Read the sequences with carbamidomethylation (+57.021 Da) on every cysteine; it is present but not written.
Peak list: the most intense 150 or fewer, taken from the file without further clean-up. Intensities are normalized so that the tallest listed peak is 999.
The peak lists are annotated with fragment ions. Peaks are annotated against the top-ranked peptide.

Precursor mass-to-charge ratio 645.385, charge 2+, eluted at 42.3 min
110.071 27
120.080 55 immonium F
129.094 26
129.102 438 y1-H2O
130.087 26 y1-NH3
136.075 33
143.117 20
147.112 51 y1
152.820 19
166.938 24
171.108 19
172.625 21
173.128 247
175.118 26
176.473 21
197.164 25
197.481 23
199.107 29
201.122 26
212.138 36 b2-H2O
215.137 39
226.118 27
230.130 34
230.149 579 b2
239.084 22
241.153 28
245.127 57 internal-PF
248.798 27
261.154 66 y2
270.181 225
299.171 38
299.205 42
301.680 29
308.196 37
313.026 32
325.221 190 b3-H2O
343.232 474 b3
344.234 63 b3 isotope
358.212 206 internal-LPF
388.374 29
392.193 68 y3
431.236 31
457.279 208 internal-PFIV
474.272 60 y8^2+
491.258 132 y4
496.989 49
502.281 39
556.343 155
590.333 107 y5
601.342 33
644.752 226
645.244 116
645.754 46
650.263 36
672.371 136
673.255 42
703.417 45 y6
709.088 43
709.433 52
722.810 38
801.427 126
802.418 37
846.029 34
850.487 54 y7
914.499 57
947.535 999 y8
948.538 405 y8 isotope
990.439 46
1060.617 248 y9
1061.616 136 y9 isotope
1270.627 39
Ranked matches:
- TKLPFIVVMNK 0.99
Modified residues: none; Calculated mass: 1288.7577 Da; Intensity explained: 65%; Cleavages seen: 9 of 10; Source protein: GPN-loop GTPase 1 (GPN1, Q9HCN4); Protein positions: 180-190; Organism: Homo sapiens; Neutral mass: 1288.755 Da

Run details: The sample is from Homo sapiens. Protease used: trypsin. Fragmentation was done with HCD.